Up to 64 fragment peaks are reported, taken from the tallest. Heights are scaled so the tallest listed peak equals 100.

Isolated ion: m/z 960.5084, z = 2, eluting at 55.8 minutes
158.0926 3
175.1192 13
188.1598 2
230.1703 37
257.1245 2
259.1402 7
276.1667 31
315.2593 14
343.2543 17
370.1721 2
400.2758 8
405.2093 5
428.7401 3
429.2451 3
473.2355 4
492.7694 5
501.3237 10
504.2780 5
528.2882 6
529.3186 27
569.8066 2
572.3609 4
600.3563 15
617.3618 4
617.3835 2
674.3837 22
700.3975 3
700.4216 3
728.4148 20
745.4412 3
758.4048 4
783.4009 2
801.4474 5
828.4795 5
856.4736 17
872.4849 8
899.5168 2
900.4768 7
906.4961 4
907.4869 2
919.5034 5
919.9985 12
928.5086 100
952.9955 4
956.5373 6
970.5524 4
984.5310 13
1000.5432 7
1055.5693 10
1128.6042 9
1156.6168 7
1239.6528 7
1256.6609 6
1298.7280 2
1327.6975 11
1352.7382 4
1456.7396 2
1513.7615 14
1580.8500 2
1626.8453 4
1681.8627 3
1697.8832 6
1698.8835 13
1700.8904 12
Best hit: (tmt)-LGEAQQQATM(ox)IVETR - 99%
Elemental formula: C77[13C]4H139N22[15N]O28S
Error: +1.9 ppm
Matched intensity: 77%
Bonds covered: 14 of 14
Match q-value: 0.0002
Precursor neutral mass: 1919.002 Da
Order taken from the database: none
Annotated peaks:
m/z 175.12: y1
m/z 276.17: y2
m/z 405.21: y3
m/z 504.28: y4
m/z 617.36: y5
m/z 343.25: b1
m/z 400.28: b2
m/z 529.32: b3
m/z 600.36: b4
m/z 728.41: b5
m/z 856.47: b6
m/z 984.53: b7
m/z 1055.57: b8
m/z 1156.62: b9
m/z 158.09: y1-17
m/z 259.14: y2-17
m/z 700.40: y6-64
m/z 801.45: y7-64
m/z 872.48: y8-64
m/z 1000.54: y9-64
m/z 1128.60: y10-64
m/z 1256.66: y11-64
m/z 1327.70: y12-64
m/z 1456.74: y13-64
m/z 1513.76: y14-64
m/z 1239.65: b10-64
m/z 1352.74: b11-64
m/z 1580.85: b13-64
m/z 1626.85: b13-18
m/z 315.26: a1
m/z 501.32: a3
m/z 572.36: a4
m/z 700.42: a5
m/z 828.48: a6
m/z 956.54: a7
m/z 928.51: parent-64^2+
m/z 230.17: cleaved tag

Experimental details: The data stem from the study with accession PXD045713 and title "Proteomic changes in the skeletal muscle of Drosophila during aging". The biological material was derived from Drosophila melanogaster. Conditions of this sample: run type: fraction series; strain: w1118; material: thorax (skeletal muscle), male; mixed conditions: age 1 week and 8 weeks; fraction: 15. For digestion, trypsin was used. Instrument and fragmentation method: Orbitrap Fusion, HCD.